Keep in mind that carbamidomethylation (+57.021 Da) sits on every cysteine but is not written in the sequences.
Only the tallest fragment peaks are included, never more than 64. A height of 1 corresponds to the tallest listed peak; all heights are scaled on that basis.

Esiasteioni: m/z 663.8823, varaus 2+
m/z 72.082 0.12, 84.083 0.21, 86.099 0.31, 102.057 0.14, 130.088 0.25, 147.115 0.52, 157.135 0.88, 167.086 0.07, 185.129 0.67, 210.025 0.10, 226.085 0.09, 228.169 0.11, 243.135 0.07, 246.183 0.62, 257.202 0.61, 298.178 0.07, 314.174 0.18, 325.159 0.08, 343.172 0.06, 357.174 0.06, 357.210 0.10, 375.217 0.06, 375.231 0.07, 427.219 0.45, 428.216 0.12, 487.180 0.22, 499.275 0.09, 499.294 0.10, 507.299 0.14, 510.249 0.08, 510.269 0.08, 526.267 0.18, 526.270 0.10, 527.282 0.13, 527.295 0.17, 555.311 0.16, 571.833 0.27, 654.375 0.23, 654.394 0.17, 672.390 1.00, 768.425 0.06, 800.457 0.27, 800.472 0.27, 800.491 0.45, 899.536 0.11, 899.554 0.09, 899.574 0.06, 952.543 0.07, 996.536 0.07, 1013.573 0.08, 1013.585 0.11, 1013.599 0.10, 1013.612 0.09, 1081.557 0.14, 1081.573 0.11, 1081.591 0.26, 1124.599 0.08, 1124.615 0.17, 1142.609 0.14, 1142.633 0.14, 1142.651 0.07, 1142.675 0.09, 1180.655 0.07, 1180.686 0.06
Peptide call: ALENVKPSLEVK (0.99)
Monoisotopic mass: 1325.7555 Da; Intensity explained: 63%; Cleavages seen: 8 of 11; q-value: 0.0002; Protein match: Small ribosomal subunit protein uS7 (rpsG, A0A423V2N0); Residues: 65-76; Taxon: Streptomyces globisporus; Order taken from the database: A1-L2, P7-L9
Peak annotations:
ion	m/z
imm(V)	72.082
imm(L/I)	86.099
y(1)-NH3	130.088
y(1)	147.115
a(2)	157.135
b(2)	185.129
y(2)-H2O	228.169
internal-LE	243.135
y(2)	246.183
internal-PSL	298.178
b(3)	314.174
internal-LEN	357.174
y(3)-H2O	357.210
y(3)	375.217
internal-PSLE	427.219
b(4)	428.216
y(9) 2+	507.299
b(5)-NH3	510.249
b(5)	527.282
y(10) 2+	571.833
y(6)-H2O	654.375
y(6)	672.390
y(7)	800.491
y(8)	899.554
b(9)	952.543
y(9)	1013.599
b(10)	1081.591
y(10)-H2O	1124.615
y(10)	1142.633
b(11)	1180.655

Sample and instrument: Sample: Streptomyces globisporus. Sample details: material: mycelium; setting: rhizosphere isolate of wild medicinal plants; medium: ISP-4 broth; time: 3 days growth; extract: intracellular proteins, tryptic digest. Protein digestion was performed with trypsin. Instrument = TripleTOF 5600.